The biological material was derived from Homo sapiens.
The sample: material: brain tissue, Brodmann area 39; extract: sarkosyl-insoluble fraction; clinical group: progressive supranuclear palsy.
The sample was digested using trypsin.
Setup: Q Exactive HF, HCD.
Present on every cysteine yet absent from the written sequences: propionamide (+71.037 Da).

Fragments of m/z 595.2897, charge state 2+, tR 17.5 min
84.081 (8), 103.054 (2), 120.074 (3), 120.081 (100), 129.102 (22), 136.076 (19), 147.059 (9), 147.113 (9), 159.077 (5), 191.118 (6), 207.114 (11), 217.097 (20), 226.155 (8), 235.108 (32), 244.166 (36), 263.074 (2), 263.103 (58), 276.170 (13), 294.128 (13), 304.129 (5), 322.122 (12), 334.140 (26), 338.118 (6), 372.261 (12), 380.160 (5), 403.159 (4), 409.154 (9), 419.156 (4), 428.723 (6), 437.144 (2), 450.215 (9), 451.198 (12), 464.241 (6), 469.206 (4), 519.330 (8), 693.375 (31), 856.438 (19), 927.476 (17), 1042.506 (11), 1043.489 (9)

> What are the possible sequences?
FDAYCFKPK
Posterior probability: 0.99

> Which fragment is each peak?
84.081 immonium K-17, 120.081 immonium F, 129.102 y1-18, 136.076 immonium Y, 147.113 y1, 226.155 y2-18, 235.108 a2, 244.166 y2, 263.103 b2, 276.170 int FK, 294.128 int CF-28, 322.122 int CF, 334.140 b3, 338.118 int YC, 372.261 y3, 409.154 int AYC, 428.723 y6^2, 450.215 int CFK, 464.241 y7^2, 519.330 y4, 693.375 y5, 856.438 y6, 927.476 y7, 1042.506 y8

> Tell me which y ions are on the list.
y1, y2, y3, y4, y5, y6, y7 and y8.

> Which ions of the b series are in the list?
b2 and b3.